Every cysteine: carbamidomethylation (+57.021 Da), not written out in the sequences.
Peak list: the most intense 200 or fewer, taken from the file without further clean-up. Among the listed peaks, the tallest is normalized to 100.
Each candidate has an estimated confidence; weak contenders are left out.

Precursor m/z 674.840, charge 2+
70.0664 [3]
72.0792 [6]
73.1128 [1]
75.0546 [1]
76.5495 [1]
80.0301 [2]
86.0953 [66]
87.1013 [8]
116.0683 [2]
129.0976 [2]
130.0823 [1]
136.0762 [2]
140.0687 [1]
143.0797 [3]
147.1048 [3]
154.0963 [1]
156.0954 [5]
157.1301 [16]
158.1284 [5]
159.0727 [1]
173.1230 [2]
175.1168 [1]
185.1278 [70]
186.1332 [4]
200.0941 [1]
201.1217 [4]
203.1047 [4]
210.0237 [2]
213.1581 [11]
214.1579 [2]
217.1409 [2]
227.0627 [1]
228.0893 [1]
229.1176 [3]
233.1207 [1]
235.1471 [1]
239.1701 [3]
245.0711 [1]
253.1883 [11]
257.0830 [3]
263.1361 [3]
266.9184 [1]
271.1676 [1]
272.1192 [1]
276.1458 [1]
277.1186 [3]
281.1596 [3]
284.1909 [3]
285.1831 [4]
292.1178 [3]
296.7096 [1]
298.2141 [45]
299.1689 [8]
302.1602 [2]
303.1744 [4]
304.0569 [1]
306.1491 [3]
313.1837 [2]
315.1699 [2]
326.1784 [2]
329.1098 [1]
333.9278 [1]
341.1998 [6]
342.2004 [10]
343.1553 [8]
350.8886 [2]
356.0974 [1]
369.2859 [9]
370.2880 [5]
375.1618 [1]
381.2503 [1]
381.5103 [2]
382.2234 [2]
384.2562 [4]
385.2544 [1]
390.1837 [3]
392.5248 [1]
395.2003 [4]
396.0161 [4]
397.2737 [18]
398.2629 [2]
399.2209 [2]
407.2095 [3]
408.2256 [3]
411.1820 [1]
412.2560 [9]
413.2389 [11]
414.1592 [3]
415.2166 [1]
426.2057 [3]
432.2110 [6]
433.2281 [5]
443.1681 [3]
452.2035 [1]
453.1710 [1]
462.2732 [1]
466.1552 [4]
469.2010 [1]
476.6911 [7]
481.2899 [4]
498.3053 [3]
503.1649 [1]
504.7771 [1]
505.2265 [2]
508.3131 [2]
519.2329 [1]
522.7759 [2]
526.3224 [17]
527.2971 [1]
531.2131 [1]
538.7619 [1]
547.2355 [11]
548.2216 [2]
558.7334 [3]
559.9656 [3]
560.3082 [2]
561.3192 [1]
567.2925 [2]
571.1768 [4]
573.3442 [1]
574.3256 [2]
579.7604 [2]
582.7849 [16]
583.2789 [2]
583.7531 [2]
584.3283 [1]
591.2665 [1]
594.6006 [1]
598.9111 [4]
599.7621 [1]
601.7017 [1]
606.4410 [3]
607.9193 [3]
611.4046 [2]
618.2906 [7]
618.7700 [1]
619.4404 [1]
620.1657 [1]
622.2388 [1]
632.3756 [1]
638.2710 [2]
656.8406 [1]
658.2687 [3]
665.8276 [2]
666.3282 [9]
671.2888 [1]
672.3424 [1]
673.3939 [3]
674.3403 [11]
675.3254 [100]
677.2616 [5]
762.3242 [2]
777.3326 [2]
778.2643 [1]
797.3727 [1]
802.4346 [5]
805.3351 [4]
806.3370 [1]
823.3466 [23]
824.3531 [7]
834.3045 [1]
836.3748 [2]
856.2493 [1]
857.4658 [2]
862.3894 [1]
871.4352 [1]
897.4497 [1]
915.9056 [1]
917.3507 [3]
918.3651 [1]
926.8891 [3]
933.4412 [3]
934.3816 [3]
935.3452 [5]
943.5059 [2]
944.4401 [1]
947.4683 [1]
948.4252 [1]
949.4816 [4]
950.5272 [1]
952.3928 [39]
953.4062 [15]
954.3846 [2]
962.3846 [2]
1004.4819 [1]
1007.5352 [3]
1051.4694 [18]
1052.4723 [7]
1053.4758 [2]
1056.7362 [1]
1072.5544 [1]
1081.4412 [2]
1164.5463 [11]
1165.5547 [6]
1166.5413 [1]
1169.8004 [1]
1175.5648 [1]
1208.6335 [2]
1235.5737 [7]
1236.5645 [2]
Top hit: IALVEFEDEQR
Match probability: 0.99
Chemical formula: C59H93N15O21; Calculated monoisotopic mass: 1347.6670 Da; Bonds covered: 9 of 10; From protein: Large ribosomal subunit protein uL2 (rpl2P, I3R7Q6); Taxon: Haloferax mediterranei; Measured neutral mass: 1347.665 Da; Cleavage: one end was not made by the enzyme; Residues whose order the peaks leave open: F6-E7
Labelled peaks:
b2	185.13
immonium L/I	86.10
b3	298.21
y7	952.39
y6	823.35
y8	1051.47
b4	397.27
b5	526.32
a2	157.13
y9++	582.78
int. LV	213.16
y9	1164.55
int. ALVE	413.24
y4	547.24
int. LVE	342.20
a4	369.29
prec-NH3++	666.33
y8 isotope	1052.47
y10	1235.57
y10++	618.29
y6 isotope	824.35
y3	432.21
y9 isotope	1165.55
immonium V	72.08
b7	802.43
a4 isotope	370.29
b2 isotope	186.13
y2	303.17
int. VE-CO	201.12
y6-H2O	805.34
y5-H2O	658.27
int. EF	277.12
y7-H2O	934.38
int. VE	229.12
y8 2nd isotope	1053.48
int. VEFE	505.23
b5-H2O	508.31
prec-H2O++	665.83
y1	175.12
y6-H2O isotope	806.34

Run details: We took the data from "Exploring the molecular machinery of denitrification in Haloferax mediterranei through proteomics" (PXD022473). Sampled organism(s): Haloferax mediterranei ATCC 33500. Experimental condition: strain: R-4 (ATCC 33500); material: membrane fraction (detergent micelles); genotype: wild type; treatment: anaerobic with 50 mM nitrate (denitrifying); time: 6 days anaerobic incubation; medium: 20% salt water with 0.5% yeast extract; extract: Triton X-100 solubilised membrane proteins; method: reversed-phase peptide LC, positive ESI QTOF, Auto MS/MS. Peptides were generated by digestion with trypsin. The fragments were produced by CID.